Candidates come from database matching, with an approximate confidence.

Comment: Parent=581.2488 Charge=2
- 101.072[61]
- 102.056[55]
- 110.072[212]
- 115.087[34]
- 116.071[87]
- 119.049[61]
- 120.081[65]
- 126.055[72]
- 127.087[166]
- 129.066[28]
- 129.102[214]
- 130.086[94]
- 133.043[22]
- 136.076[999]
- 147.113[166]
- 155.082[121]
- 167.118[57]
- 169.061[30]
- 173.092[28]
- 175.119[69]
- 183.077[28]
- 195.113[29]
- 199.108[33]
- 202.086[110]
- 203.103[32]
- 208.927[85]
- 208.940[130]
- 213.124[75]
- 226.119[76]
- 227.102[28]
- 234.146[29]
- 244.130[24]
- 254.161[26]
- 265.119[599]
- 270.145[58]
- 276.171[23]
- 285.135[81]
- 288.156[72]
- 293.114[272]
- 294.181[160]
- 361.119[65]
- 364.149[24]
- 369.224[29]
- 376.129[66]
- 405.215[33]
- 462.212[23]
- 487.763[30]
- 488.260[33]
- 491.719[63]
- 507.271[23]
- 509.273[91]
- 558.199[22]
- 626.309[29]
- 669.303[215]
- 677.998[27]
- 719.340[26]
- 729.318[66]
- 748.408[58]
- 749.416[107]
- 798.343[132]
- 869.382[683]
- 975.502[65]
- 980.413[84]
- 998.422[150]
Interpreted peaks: y_1 +K = 147.113, y_2 +F = 294.181, y_4 +SQ = 509.273, y_5 +C[Carbamidomethyl] = 669.303, y_6 +E = 798.343, y_7 +A = 869.382, y_8 +Q[Deamidated] = 998.422, b_2 +YQ[Deamidated] = 293.114, b_3 +A = 364.149, y_1-18 = 129.102, y_1-17 = 130.086, y_2-18 = 276.171, y_3-17 = 405.215, y_8-18 = 980.413, a_2 = 265.119, int AEC[Carbamidomethyl] = 361.119, int C[Carbamidomethyl]SQ = 376.129, Q immonium = 101.072, E immonium = 102.056, F immonium = 120.081, C(cam) immonium = 133.043, Y immonium = 136.076
First choice: YQ[Deamidated]AEC[Carbamidomethyl]SQFK
Conf.: firm
PTMs: deamidation on Q2 and carbamidomethylation on C5
Molecular formula: C50H72N12O18S
Monoisotopic mass: 1160.4808 Da
Precursor error: +1.9 ppm
Cleavages seen: 7 of 8
Measured neutral mass: 1160.483 Da
Residues whose order the peaks leave open: S6-Q7

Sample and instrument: Organism of origin: Homo sapiens. Conditions of this sample: material: stimulated saliva; extract: LysC and trypsin digest; method: nano-LC C18 reversed phase, Q Exactive HF, top12 DDA HCD. The enzyme used for digestion was trypsin. Peptide fragmentation: HCD.